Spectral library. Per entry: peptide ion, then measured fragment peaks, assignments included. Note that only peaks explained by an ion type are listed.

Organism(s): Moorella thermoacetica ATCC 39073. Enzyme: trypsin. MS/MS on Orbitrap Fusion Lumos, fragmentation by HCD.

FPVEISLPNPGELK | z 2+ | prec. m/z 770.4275
120.081 38 imm(F)
129.103 23 y1-18
147.113 25 y1
217.134 38 a2
245.129 46 b2
260.198 19 y2
284.125 23 internal PGE
326.172 61 internal PVE
344.199 17 b3
397.211 13 internal PGEL
439.259 14 internal PVEI
473.242 39 b4
495.223 17 internal PNPGE
543.317 90 y5
754.410 100 y7
867.498 13 y8
954.526 56 y9
1067.609 35 y10
1196.662 33 y11
1295.711 18 y12
Match probability: 0.99